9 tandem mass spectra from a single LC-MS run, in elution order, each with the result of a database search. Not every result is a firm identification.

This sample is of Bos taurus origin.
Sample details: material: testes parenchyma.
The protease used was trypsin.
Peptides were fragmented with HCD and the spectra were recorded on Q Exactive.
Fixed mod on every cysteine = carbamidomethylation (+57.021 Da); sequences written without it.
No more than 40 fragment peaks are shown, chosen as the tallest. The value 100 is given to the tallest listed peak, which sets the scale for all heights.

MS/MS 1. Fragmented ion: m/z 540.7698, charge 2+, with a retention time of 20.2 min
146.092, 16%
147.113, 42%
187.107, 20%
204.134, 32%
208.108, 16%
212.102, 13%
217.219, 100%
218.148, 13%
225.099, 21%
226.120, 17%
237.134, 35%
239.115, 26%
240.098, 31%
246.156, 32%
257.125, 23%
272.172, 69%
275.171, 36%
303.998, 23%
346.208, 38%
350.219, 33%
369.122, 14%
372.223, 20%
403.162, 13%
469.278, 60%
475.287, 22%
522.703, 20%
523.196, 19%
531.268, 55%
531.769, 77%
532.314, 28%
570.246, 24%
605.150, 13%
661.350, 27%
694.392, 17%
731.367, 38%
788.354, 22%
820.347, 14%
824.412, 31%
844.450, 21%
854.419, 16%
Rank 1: QPCPQPPGAK with an M+1 precursor 0.99
Labelled peaks: y1 147.11, b2-H2O 208.11, y2 218.15, b2 226.12, y3 275.17, b3-NH3 369.12, y4 372.22, y5 469.28, precursor-H2O²⁺ 531.27, precursor-H2O²⁺+i 531.77, y7 694.39, b7-NH3 788.35, y8 854.42

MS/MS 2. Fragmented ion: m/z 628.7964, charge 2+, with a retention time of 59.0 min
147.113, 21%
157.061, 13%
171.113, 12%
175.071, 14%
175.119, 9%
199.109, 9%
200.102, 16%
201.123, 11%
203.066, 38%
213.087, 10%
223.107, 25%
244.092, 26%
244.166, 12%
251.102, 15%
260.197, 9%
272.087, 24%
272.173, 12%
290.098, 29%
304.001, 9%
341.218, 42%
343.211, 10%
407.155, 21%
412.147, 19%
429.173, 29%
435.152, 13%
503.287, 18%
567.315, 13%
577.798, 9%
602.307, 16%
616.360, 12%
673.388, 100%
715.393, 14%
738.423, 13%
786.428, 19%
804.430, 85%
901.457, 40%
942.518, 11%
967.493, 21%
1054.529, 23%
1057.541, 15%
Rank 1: SDSYMGLDQIK 0.99
Labelled peaks: y1 147.11, int. GL 171.11, a2 175.07, b2 203.07, int. SY-CO 223.11, int. DQ 244.09, int. SY 251.10, y2 260.20, b3-H2O 272.09, b3 290.10, b4-H2O 435.15, y4 503.29, y5 616.36, y6 673.39, y7-H2O 786.43, y7 804.43, y8 967.49, y9 1054.53

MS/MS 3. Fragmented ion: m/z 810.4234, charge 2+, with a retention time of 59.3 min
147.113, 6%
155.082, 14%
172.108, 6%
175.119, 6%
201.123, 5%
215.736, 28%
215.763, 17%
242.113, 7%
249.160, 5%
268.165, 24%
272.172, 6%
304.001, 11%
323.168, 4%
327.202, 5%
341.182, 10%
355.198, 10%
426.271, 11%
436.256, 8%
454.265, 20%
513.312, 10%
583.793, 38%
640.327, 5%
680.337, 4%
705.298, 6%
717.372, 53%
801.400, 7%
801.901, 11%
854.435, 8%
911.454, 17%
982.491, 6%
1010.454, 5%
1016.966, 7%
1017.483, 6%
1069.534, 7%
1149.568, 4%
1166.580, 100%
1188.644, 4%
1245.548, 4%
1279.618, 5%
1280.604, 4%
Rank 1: VSPGLPSAGPEN(+0.98)GALPR 0.95
Labelled peaks: int. PG 155.08, y1 175.12, int. SPG 242.11, int. PGL 268.17, y2 272.17, b4-H2O 323.17, b4 341.18, int. SPGL 355.20, a5 426.27, b5-H2O 436.26, b5 454.27, y5 513.31, y12²⁺ 583.79, y15²⁺ 717.37, precursor-NH3²⁺ 801.90, y8 854.44, y9 911.45, y10 982.49, y11 1069.53, y12 1166.58

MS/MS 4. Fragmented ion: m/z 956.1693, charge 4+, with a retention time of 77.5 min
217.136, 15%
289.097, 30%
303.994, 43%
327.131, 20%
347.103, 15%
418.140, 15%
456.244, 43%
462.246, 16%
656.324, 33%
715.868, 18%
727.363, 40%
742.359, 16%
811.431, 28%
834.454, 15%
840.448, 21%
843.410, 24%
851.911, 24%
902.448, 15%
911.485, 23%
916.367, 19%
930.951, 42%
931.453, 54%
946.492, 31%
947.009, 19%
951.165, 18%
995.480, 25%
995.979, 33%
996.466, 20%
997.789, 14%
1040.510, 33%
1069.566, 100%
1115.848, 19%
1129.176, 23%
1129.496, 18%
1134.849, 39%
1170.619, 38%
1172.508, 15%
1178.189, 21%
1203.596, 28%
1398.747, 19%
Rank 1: AGCEGPEEQEREAEEEEGTGSQGGLYEAIAGHWTR with an M+2 precursor 0.90
Labelled peaks: b3 289.10, int. GCE 347.10, b4 418.14, y8²⁺ 456.24, y3 462.25, y5 656.32, y13²⁺ 715.87, y6 727.36, y7 840.45, y16-NH3²⁺ 843.41, y16²⁺ 851.91, y17²⁺ 902.45, y8 911.49, y18²⁺ 930.95, y18²⁺+i 931.45, precursor-H2O⁴⁺ 951.17, y19²⁺ 995.48, y19²⁺+i 995.98, y9 1040.51, y30³⁺ 1115.85, y31³⁺ 1134.85, y10 1203.60

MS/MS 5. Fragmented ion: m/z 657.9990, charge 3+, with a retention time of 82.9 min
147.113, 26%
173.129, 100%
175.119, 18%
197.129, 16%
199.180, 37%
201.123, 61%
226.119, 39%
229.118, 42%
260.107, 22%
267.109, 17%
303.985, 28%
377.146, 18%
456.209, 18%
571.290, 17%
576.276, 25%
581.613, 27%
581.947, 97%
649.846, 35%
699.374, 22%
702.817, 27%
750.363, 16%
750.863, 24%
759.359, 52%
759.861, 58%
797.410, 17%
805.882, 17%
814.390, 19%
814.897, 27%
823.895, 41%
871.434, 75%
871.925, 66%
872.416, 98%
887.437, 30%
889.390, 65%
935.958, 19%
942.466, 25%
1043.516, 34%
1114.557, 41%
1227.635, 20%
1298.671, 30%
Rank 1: VCPVLVELTAPDSNDDVK with an M+1 precursor 0.60 / something unlisted 0.40
Labelled peaks: y1 147.11, b2 260.11, b7 797.41, y8 889.39

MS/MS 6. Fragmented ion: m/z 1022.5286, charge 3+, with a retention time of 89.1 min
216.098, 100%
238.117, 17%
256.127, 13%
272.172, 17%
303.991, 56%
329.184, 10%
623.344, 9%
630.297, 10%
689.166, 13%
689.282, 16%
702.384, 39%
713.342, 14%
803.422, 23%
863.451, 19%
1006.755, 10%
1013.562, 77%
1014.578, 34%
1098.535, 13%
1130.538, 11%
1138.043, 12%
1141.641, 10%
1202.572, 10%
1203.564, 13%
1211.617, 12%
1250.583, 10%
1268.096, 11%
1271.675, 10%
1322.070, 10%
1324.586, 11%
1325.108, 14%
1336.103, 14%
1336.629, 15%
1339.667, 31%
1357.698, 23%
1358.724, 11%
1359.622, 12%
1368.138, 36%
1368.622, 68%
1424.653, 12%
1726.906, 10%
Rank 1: TPEPVVSTASELQPSALTDQPITPELTSR with an M+1 precursor 0.90
Labelled peaks: int. PSA-H2O 238.12, int. PSA 256.13, b6 623.34, y6 702.38, y7 803.42, y16²⁺ 863.45, y9 1013.56, b11 1098.54, y10 1141.64, b12 1211.62, b13 1339.67, y12 1357.70

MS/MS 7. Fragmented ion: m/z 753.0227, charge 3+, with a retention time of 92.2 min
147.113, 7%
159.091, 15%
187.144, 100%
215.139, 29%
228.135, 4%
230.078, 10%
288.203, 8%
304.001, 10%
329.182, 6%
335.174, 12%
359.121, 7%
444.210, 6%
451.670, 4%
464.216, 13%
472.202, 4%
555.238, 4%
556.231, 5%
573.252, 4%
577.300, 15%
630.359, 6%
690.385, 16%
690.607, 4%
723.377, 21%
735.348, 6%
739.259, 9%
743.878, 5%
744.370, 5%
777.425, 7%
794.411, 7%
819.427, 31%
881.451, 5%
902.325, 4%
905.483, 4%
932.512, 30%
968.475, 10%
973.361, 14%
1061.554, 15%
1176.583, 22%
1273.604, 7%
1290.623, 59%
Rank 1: YNSFQMHLDSQQFLNDLR with an M+1 precursor 0.60 / something unlisted 0.40
Labelled peaks: y2 288.20, y5 630.36, y6 777.43, y7 905.48

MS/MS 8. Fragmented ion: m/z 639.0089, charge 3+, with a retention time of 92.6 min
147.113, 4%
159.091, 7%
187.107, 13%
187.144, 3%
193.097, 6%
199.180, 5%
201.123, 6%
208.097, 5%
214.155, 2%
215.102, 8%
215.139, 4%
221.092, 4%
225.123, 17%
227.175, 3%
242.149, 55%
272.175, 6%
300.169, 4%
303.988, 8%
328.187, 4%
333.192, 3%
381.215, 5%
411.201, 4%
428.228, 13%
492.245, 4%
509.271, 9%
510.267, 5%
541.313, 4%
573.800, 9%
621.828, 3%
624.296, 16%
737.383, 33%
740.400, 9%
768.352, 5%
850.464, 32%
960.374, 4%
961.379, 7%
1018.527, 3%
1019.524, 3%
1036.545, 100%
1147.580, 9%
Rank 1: GYLTPSSAQEHLIALWK with an M+1 precursor 0.55 / something unlisted 0.45
Labelled peaks: y1 147.11, Imm-W 159.09, a2 193.10, b2 221.09, y2 333.19, y13²⁺ 740.40

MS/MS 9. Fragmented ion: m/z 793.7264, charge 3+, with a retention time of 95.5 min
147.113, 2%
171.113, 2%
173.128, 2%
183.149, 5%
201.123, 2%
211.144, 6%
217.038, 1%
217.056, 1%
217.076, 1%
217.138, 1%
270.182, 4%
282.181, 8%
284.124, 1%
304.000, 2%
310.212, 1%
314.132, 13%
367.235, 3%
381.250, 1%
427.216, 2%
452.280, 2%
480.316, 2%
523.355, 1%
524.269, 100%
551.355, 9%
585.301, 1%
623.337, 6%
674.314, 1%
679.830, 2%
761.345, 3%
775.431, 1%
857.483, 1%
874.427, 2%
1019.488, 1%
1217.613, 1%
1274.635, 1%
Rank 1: VSEYGLPADATGPFVLSGYSGYK with an M+1 precursor 0.90
Labelled peaks: y1 147.11, y6 674.31, y13-NH3²⁺ 679.83, y7 761.35, y8 874.43, y11 1217.61, y12 1274.64